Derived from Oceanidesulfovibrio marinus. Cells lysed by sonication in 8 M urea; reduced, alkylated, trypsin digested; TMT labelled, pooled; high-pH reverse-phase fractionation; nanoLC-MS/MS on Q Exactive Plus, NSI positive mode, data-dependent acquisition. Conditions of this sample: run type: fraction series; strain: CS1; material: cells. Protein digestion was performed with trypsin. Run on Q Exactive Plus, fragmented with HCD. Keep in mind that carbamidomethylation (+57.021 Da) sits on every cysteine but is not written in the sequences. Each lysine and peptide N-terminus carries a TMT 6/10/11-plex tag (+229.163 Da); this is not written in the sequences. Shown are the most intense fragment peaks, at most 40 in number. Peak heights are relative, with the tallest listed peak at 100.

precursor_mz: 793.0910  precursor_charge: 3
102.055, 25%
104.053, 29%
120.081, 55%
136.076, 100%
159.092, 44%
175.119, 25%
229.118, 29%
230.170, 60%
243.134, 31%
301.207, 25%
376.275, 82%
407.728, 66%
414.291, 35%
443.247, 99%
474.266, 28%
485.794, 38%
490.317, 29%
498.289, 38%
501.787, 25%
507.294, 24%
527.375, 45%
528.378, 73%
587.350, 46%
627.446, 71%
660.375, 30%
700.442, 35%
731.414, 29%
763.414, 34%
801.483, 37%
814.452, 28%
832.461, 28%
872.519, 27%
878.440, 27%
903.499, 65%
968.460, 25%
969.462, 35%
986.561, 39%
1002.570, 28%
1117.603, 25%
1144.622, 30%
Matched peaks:
y1+	175.119
y4+	474.266
y5+	587.350
y6+	700.442
y7+	801.483
y8+	872.519
y9+	986.561
y10+	1117.603
b4+	660.375
b5+	731.414
b6+	832.461
b7+	903.499
b8+	1002.570
b6-H2O+	814.452
immonium E	102.055
immonium M	104.053
cleaved tag	230.170
Match: TTEVATAVEEMNATILEVAR
How sure: almost certain
Could also be: none in contention
Theoretical neutral mass: 2376.2409 Da
Matched intensity: 36%
Backbone bonds with an ion: 13 of 19
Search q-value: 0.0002
Species: Oceanidesulfovibrio marinus